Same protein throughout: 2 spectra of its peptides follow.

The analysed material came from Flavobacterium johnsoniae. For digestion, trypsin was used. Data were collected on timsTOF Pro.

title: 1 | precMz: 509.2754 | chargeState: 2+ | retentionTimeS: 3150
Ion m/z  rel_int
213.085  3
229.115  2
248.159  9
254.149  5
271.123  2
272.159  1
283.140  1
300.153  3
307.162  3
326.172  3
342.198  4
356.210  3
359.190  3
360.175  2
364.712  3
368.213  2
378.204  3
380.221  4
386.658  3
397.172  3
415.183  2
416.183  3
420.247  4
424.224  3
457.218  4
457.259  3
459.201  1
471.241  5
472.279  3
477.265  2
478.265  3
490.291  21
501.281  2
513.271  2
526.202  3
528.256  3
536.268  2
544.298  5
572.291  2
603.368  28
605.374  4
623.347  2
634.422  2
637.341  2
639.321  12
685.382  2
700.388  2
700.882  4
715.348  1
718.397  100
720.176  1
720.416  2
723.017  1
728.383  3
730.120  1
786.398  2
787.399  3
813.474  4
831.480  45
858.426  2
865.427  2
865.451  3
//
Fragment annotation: y2 +TK (248.16), y4 +IE (490.29), y5 +I (603.37), y6 +D (718.40), y7 +I (831.48), b3 +DAI (300.15), b4 +D (415.18), b5 +I (528.26), y3-H2O (359.19), y3-NH3 (360.18), y4-H2O (472.28), y6-H2O (700.39), y7-H2O (813.47), b4-H2O (397.17), b6-H2O (623.35), a3 (272.16), int(DIIE) (471.24)
ID: DAIDIIETK, 99%

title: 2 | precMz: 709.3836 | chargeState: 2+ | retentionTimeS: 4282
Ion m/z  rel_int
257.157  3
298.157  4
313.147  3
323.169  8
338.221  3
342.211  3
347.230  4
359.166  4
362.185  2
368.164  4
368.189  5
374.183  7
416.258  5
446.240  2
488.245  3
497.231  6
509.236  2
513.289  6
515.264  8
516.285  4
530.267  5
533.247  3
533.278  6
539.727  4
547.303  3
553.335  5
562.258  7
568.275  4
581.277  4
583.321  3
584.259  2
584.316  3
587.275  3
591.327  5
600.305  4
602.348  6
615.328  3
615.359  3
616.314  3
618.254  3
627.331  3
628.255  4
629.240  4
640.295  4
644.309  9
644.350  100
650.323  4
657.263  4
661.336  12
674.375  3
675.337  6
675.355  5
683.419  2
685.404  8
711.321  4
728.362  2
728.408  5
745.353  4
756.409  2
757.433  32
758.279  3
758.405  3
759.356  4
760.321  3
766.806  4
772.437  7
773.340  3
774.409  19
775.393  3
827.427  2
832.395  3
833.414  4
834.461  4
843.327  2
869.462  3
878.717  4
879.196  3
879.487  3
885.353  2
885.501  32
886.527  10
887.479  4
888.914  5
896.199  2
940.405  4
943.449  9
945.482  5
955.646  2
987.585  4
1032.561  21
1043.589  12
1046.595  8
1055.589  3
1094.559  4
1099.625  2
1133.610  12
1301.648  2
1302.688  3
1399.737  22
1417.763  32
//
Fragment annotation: y3 +QIR (416.26), y4 +M (547.30), y5 +P (644.35), y6 +I (757.43), y7 +Q (885.50), y8 +F (1032.56), y9 +T (1133.61), b6 (533.28), b7 +Q (661.34), b8 +I (774.41), y4-NH3 (530.27), y5-NH3 (627.33), y12-NH3 (1301.65), b5-H2O (368.19), b6-H2O (515.26), b7-NH3 (644.31), b8-H2O (756.41), parent (1417.76)
ID: VGGATFQIPMQIR, 99%

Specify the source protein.
Small ribosomal subunit protein uS7 (rpsG, A5FMY4).

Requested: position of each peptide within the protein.
DAIDIIETK (44-52), VGGATFQIPMQIR (82-94).

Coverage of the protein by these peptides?
Coverage 14% (22/158 residues).